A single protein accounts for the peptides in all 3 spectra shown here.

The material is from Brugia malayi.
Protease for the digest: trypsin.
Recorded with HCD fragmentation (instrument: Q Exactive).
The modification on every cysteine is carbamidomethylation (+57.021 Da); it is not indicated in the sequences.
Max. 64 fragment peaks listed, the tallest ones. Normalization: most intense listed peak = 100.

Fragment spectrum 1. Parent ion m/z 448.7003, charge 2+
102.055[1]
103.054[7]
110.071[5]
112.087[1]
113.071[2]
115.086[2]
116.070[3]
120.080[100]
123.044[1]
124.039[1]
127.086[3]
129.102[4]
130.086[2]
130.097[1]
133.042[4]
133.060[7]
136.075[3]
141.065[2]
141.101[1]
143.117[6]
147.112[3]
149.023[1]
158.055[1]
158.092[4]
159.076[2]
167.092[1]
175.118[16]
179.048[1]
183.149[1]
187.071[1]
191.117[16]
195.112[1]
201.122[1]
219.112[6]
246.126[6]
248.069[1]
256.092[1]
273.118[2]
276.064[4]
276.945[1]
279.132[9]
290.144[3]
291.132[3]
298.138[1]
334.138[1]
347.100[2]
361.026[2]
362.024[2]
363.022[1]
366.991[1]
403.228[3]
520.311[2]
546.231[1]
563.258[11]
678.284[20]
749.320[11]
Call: FADCIDR
Conf.: very high
Ion assignments: 112.087 is Imm-R-NH3; 120.080 is Imm-F; 133.042 is Imm-C(cam); 158.092 is y(1)-NH3; 159.076 is AD-CO internal; 175.118 is y(1); 187.071 is AD internal; 191.117 is a(2); 219.112 is b(2); 248.069 is DC-CO internal; 273.118 is y(2)-NH3; 276.064 is DC internal; 290.144 is y(2); 334.138 is b(3); 347.100 is ADC internal; 403.228 is y(3); 546.231 is y(4)-NH3; 563.258 is y(4); 678.284 is y(5); 749.320 is y(6)

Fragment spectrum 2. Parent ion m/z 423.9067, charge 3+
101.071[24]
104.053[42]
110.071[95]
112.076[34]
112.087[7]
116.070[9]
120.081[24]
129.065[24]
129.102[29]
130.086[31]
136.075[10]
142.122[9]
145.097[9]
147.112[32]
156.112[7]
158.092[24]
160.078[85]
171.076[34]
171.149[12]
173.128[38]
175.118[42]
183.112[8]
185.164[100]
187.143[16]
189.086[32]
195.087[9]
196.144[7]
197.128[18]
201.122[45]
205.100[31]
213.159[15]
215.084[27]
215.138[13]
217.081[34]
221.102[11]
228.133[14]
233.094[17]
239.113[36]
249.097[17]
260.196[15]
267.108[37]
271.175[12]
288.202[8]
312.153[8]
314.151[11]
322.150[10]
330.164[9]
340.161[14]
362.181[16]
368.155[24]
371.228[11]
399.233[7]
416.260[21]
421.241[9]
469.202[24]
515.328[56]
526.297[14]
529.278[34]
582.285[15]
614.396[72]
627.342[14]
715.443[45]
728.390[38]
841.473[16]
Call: VITDITTHEIK
Conf.: very high
Ion assignments: 110.071 is Imm-H; 129.102 is y(1)-H2O; 130.086 is y(1)-NH3; 147.112 is y(1); 185.164 is a(2); 213.159 is b(2); 260.196 is y(2); 312.153 is ITD-H2O internal; 322.150 is TTH-H2O internal; 330.164 is ITD internal; 340.161 is TTH internal; 368.155 is THE internal; 371.228 is y(3)-H2O; 421.241 is y(7)²⁺; 469.202 is TTHE internal; 526.297 is y(4); 529.278 is y(9)²⁺; 627.342 is y(5); 728.390 is y(6); 841.473 is y(7)

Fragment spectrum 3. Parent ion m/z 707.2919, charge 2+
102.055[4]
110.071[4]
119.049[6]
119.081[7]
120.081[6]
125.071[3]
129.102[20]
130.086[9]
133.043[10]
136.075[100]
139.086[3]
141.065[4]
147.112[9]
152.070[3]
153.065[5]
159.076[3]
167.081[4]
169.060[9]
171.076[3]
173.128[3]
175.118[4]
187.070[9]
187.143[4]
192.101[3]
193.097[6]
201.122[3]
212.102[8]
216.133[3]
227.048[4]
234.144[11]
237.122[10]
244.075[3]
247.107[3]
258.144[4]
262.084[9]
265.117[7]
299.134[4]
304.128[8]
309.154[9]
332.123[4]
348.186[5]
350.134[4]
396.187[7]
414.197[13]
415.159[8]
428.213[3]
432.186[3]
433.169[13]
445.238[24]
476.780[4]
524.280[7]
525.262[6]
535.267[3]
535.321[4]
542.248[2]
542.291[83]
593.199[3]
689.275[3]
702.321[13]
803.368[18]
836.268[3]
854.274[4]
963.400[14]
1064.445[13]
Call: EGYTCTCPPNSK
Conf.: very high
Ion assignments: 102.055 is a(1); 129.102 is y(1)-H2O; 130.086 is y(1)-NH3; 133.043 is Imm-C(cam); 136.075 is Imm-Y; 147.112 is y(1); 159.076 is a(2); 169.060 is b(2)-H2O; 187.070 is b(2); 212.102 is PN internal; 216.133 is y(2)-H2O; 234.144 is y(2); 237.122 is YT-CO internal; 244.075 is TC-H2O internal; 247.107 is YT-H2O internal; 262.084 is TC internal; 265.117 is YT internal; 299.134 is PNS internal; 309.154 is PPN internal; 332.123 is b(3)-H2O; 348.186 is y(3); 350.134 is b(3); 396.187 is PPNS internal; 428.213 is y(4)-NH3; 433.169 is b(4)-H2O; 445.238 is y(4); 524.280 is y(5)-H2O; 525.262 is y(5)-NH3; 542.291 is y(5); 593.199 is b(5)-H2O; 702.321 is y(6); 803.368 is y(7); 854.274 is b(7)-H2O; 963.400 is y(8); 1064.445 is y(9)

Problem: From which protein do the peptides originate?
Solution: EGF-like domain containing protein (Bma-mup-4, A0A4E9F8X6).